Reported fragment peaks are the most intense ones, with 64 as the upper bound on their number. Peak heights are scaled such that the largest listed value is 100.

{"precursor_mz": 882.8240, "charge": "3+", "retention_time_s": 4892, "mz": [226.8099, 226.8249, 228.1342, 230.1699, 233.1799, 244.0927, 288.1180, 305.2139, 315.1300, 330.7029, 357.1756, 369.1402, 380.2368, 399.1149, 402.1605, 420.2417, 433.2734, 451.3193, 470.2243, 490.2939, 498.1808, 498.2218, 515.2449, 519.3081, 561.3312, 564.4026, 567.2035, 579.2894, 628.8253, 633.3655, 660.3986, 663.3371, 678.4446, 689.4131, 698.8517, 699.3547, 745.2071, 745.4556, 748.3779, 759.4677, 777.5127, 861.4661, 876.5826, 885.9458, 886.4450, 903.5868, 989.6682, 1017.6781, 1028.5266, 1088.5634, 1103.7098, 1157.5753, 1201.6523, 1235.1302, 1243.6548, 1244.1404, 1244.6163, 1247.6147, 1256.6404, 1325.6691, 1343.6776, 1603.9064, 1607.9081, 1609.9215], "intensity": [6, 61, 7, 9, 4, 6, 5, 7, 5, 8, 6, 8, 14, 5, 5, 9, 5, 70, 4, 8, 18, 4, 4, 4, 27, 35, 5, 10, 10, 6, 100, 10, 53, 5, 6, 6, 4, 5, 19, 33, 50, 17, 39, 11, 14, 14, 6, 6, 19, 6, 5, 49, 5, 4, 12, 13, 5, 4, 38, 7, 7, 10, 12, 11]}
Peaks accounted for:
- y1+ +K(tmtpro), 451.3193
- y2+ +L, 564.4026
- y3+ +N, 678.4446
- y4+ +V, 777.5127
- y5+ +V, 876.5826
- y6+ +I, 989.6682
- y7+ +N, 1103.7098
- y11++, 745.4556
- b2+ +(tmtpro)-GQ, 490.2939
- b3+ +A, 561.3312
- b4+ +V, 660.3986
- b5+ +V, 759.4677
- b8+ +N(-nh3)GD, 1028.5266
- b9+ +E, 1157.5753
- b10+ +V, 1256.6404
- b11+ +S, 1343.6776
- b11-H2O+, 1325.6691
- int NI, 228.1342
- int EN, 244.0927
- int SAE, 288.1180
- int AEN, 315.1300
- int ENI, 357.1756
- int VN(-nh3)GD, 369.1402
- int N(-nh3)GDE, 399.1149
- int SAEN, 402.1605
- tag ion, 305.2139
Matches:
  (tmtpro)-GQAVVN(-nh3)GDEVSAENIVVNLK(tmtpro)	0.70
Precursor neutral mass: 2645.450 Da

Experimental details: Cleavage enzyme: trypsin. The instrument was Orbitrap Fusion Lumos.